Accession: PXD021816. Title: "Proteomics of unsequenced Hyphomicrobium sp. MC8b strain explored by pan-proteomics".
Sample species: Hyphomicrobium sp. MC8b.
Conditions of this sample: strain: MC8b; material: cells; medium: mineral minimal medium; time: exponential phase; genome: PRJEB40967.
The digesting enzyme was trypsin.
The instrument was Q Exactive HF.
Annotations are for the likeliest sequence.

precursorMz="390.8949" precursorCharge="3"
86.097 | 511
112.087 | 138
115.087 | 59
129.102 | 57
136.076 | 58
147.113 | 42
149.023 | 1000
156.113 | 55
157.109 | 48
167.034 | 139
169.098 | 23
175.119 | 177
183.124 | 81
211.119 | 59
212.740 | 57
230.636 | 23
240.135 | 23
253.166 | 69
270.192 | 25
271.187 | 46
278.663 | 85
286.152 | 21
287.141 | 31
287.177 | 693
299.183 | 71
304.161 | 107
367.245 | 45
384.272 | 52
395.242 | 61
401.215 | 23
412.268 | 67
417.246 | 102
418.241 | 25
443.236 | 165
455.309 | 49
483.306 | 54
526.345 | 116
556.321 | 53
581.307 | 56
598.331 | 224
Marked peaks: 175.119 y1+ +R, 304.161 y2+ +E, 230.636 y3++ +R, 287.177 y4++ +I, 299.183 b3+ +RAA, 412.268 b4+ +L, 483.306 b5+ +A, 598.331 b6+ +D, 157.109 y1-H2O+, 286.152 y2-H2O+, 443.236 y3-NH3+, 556.321 y4-NH3+, 278.663 y4-NH3++, 211.119 b2-NH3+, 395.242 b4-NH3+, 581.307 b6-NH3+, 271.187 a3+, 384.272 a4+, 455.309 a5+, 270.192 int. IR, 86.097 imm. L/I, 112.087 imm. R-NH3
Peptide matches:
* RAALADIRER (99%)
Modified residues: none
Intensity explained: 58%
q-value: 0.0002
From protein: Phosphoenolpyruvate carboxylase (HYPDE_38928, N0BH48)
Residues whose order the peaks leave open: R1-A3